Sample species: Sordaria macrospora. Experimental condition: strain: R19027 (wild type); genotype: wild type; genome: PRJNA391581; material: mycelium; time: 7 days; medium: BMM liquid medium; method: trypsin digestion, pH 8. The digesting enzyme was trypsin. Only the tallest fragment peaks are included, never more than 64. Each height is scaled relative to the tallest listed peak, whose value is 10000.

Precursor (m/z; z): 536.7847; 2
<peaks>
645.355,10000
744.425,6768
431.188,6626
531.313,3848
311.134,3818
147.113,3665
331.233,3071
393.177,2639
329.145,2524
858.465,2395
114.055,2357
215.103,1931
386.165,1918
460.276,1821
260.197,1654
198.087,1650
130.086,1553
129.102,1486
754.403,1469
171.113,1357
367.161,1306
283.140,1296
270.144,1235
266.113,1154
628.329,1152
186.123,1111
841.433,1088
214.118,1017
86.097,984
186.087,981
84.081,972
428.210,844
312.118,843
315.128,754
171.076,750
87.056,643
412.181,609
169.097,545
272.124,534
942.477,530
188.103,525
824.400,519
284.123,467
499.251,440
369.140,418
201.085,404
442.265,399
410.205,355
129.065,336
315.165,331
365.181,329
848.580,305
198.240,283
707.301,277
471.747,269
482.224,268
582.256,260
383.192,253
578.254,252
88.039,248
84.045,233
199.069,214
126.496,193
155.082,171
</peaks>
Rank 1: (+42.01)-ATNVNAEALK
How sure: 0.99
Also possible: n/a
Mods: acetylation on the N-terminus
Calculated mass: 1071.5560 Da
Mass error: -1.1 ppm
Share of listed intensity explained: 70%
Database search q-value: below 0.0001
Source protein: Tryptophan--tRNA ligase, cytoplasmic (SMACR_06611, A0A8S8ZID7)
Organism: Sordaria macrospora
Precursor neutral mass: 1071.555 Da
Residues whose order the peaks leave open: none
Interpreted peaks: immonium E-H2O 84.045, immonium K-NH3 84.081, immonium L/I 86.097, immonium N 87.056, b1 114.055, y1-H2O 129.102, y1-NH3 130.086, y1 147.113, internal NA 186.087, internal NV-CO 186.123, internal AE 201.085, internal NV 214.118, b2 215.103, y2 260.197, internal AEA 272.124, b3-H2O 311.134, b3-NH3 312.118, internal NAE 315.128, internal TNV 315.165, b3 329.145, y3 331.233, internal NAEA 386.165, b4-H2O 410.205, b4 428.210, y4-H2O 442.265, y4 460.276, y9-NH3(2+) 471.747, y5 531.313, y6-NH3 628.329, y6 645.355, y7 744.425, y8-NH3 841.433, y8 858.465